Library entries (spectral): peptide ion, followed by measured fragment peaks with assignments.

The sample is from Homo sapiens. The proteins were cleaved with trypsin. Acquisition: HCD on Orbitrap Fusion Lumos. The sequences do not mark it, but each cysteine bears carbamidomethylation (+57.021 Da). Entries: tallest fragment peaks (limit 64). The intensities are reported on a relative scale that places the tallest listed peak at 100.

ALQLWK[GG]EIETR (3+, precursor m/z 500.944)
- 129.102 | 23
- 131.117 | 10
- 136.075 | 18
- 138.340 | 9
- 141.103 | 13
- 147.113 | 11
- 152.095 | 8
- 157.133 | 48 <a(2)>
- 159.092 | 22 <immonium W>
- 162.092 | 9
- 175.119 | 30 <y(1)>
- 178.218 | 100
- 185.092 | 10
- 185.128 | 18 <b(2)>
- 197.128 | 10
- 199.181 | 14
- 201.123 | 13
- 207.113 | 60
- 227.173 | 12
- 233.165 | 19
- 271.140 | 12
- 274.123 | 13
- 276.166 | 22 <y(2)>
- 405.213 | 12 <y(3)>
- 426.269 | 10 <b(4)>
- 433.847 | 14
- 518.293 | 26 <y(4)>
- 522.306 | 34
- 538.282 | 20 <y(7)++>
- 567.540 | 11
- 586.682 | 11
- 594.812 | 13 <y(8)++>
- 608.819 | 16
- 647.340 | 40 <y(5)>
- 649.853 | 23 <y(9)-H2O++>
- 652.881 | 20
- 690.345 | 17
- 708.381 | 30
- 747.372 | 15
- 819.379 | 20
- 827.383 | 32
- 845.439 | 19
- 889.483 | 26 <y(6)>
- 974.491 | 15
- 1065.165 | 14
- 1478.728 | 13
Conf.: 99%

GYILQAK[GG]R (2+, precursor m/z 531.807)
- 103.013 | 8
- 120.080 | 16
- 126.305 | 8
- 129.102 | 29
- 130.791 | 8
- 136.075 | 10 <immonium Y>
- 147.112 | 12
- 173.128 | 39
- 175.119 | 14 <y(1)>
- 178.203 | 26
- 178.223 | 100
- 193.097 | 19 <a(2)>
- 199.182 | 11
- 221.091 | 14 <b(2)>
- 226.119 | 14
- 293.480 | 13
- 301.680 | 11
- 334.174 | 17 <b(3)>
- 419.303 | 12
- 488.294 | 15 <y(3)>
- 616.354 | 42 <y(4)>
- 690.379 | 16
- 696.366 | 14
- 729.437 | 46 <y(5)>
- 730.421 | 17
- 760.418 | 13
- 775.263 | 12
- 775.435 | 16
Conf.: 99%